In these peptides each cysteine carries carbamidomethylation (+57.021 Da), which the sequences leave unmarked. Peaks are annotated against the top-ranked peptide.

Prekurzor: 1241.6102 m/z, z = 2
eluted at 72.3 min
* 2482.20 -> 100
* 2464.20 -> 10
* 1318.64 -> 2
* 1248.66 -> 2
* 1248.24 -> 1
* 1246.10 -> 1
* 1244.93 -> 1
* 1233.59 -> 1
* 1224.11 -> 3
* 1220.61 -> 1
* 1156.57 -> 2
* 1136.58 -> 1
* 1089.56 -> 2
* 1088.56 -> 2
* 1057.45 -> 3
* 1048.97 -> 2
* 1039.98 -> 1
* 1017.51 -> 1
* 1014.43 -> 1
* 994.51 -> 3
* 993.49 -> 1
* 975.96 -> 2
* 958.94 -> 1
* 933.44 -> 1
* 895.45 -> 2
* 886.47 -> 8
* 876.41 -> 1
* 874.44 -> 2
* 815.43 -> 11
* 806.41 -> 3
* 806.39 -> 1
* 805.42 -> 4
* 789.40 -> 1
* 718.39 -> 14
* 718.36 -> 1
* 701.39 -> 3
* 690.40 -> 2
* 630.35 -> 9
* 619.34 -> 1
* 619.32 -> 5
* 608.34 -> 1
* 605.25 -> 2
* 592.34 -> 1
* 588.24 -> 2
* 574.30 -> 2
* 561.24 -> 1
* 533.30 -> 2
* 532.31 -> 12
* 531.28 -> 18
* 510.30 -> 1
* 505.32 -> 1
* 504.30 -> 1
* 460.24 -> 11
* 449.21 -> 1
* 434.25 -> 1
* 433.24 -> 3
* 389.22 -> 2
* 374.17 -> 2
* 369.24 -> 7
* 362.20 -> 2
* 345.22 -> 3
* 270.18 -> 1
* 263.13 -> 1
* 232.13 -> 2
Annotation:
ion	m/z
y5	531.28
b6	718.39
b5	532.31
y4	460.24
y8	815.43
y6	630.35
y9	886.47
b4	369.24
b7	805.42
y7	701.39
y3	345.22
int(AVVY)	433.24
y20 2+	1057.45
y22 2+	1156.57
b8-H2O	874.44
y20-NH3 2+	1048.97
int(VVY)	362.20
y13	1318.64
y11	1088.56
y19 2+	975.96
int(VYW)	449.21
b3	270.18
y10	1017.51
b9	993.49
Plausible peptides:
* VAVVYWSSTGNTEAMANAVADGIR: 0.90
Modifications: none
Molecular formula: C107H168N30O36S
Intensity explained: 42%
Backbone bonds with an ion: 17 of 23
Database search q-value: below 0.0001
Observed mass: 2481.206 Da
Order not shown by the fragments: V1-A2, S8-T9, G10-N11, T12-E13, G22-R24

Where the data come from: Enzymatic digestion was performed using trypsin.